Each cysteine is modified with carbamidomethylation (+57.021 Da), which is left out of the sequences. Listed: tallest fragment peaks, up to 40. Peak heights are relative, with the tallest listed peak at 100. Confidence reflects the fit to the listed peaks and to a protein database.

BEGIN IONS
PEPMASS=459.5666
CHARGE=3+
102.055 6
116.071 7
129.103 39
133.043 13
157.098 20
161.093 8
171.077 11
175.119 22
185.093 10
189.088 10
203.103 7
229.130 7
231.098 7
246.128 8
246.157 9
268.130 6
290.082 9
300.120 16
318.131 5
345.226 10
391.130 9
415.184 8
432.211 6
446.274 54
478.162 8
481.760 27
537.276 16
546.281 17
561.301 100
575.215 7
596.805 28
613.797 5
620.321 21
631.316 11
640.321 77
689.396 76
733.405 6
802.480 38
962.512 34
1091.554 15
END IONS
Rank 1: PSTECLKDTVAR
Confidence: 0.99
Elemental formula: C56H97N17O21S | Calculated monoisotopic mass: 1375.6766 Da | Intensity explained: 88% | Measured neutral mass: 1375.678 Da
Fragment matches: 175.119 y1+, 246.157 y2+, 345.226 y3+, 446.274 y4+, 561.301 y5+, 689.396 y6+, 802.480 y7+, 962.512 y8+, 481.760 y8++, 1091.554 y9+, 546.281 y9++, 596.805 y10++, 640.321 y11++, 185.093 b2+, 415.184 b4+, 575.215 b5+, 229.130 y2-NH3+, 537.276 y9-H2O++, 631.316 y11-H2O++, 268.130 b3-H2O+, 157.098 a2+, 161.093 int(ST-CO), 171.077 int(ST-H2O), 189.088 int(ST), 203.103 int(TE-CO), 231.098 int(TE), 290.082 int(EC), 300.120 int(STE-H2O), 318.131 int(STE), 391.130 int(TEC), 478.162 int(STEC), 102.055 E immonium, 133.043 C(cam) immonium

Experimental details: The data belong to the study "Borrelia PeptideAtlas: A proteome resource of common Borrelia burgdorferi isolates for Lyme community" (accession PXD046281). The sample was prepared from Borreliella burgdorferi. Experimental condition: run type: fraction series; strain: B31-5A4; extract: total proteome, high pH reversed-phase fractionation; fraction: fraction 13.